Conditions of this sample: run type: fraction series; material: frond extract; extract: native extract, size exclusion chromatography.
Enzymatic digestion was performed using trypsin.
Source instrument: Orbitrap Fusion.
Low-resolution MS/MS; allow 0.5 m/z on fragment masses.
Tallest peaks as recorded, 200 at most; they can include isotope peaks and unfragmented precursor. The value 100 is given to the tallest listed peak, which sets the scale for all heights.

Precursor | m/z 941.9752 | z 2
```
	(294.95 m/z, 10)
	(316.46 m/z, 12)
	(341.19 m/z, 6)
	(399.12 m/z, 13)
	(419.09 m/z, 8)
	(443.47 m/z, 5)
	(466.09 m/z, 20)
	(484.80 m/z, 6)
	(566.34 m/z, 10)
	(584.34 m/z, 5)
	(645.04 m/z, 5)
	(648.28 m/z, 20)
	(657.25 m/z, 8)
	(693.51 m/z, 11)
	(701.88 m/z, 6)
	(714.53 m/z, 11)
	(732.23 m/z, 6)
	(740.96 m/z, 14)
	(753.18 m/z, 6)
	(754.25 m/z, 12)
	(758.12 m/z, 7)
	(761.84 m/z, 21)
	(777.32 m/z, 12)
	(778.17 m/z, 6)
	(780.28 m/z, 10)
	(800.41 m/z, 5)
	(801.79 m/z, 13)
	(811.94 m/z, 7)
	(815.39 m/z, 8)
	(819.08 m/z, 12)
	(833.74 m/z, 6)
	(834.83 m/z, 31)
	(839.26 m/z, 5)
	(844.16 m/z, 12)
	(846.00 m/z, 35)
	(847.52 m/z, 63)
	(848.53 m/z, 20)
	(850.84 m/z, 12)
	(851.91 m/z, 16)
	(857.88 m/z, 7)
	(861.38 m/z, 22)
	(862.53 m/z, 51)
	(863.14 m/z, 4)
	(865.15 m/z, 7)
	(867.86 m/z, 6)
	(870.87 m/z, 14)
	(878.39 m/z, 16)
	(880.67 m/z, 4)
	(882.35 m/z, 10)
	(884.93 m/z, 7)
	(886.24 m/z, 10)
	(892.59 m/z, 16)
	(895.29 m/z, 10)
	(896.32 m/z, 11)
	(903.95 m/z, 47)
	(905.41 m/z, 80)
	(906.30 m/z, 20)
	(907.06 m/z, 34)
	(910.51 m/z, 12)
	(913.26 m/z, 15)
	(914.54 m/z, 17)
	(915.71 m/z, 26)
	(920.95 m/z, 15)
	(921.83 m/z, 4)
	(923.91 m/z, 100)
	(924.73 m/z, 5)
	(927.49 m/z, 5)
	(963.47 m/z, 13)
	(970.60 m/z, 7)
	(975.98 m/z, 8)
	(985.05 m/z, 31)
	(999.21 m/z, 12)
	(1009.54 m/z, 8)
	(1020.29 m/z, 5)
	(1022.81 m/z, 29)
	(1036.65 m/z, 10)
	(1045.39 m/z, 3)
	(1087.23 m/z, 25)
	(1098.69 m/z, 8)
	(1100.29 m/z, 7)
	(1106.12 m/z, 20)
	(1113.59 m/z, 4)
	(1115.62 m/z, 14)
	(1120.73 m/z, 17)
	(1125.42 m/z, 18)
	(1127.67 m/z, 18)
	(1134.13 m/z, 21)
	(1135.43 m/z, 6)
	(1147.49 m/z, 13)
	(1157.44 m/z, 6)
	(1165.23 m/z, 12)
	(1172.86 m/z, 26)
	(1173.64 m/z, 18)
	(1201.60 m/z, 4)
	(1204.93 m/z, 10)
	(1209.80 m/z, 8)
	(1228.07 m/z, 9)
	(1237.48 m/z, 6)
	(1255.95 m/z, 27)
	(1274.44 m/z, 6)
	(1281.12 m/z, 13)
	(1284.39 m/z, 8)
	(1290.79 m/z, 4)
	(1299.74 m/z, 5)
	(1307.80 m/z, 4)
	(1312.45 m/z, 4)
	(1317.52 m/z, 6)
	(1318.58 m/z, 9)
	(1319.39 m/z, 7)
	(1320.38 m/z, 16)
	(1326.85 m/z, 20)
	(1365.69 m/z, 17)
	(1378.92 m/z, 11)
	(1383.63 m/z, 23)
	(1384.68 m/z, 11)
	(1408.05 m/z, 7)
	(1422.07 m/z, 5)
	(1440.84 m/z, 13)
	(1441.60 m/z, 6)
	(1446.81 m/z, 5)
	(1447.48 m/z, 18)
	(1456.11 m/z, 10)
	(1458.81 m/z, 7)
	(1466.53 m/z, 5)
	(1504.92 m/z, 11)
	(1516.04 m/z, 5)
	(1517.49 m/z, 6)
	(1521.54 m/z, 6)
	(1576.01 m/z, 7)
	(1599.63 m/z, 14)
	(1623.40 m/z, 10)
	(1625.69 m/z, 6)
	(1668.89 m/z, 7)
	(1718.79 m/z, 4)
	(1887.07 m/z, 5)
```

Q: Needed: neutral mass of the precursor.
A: It comes to 1881.936 Da, via (m/z − 1.00728) × 2.

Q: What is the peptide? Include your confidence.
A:
* SQGGLGGPGGPGNPLAFGQSK: 99%

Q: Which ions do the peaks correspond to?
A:
b12-NH3 905.41
y8 847.52
y19 2+ 834.83
y12 1172.86
y15 1383.63
b12-NH3 isotope 906.30
y14 1326.85
y15-H2O 1365.69
y11 or b14-H2O 1115.62
y16 1440.84
b9-H2O 693.51
y15 isotope 1384.68
b18-NH3 1504.92
y5 566.34
b13 1036.65
y11-NH3 1098.69
b16-H2O 1299.74
b17-H2O 1446.81
b5 443.47
b20-H2O 1718.79

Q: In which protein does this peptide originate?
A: AAA+ ATPase domain-containing protein (KP509_03G093200, A0A8T2V221), residues 201 to 221; it is shared, with other genes numbering 1.

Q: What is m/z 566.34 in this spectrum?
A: m/z 566.34 represents y5, namely the last 5 residues (FGQSK), charge 1+.

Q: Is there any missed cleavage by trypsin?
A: Zero missed sites.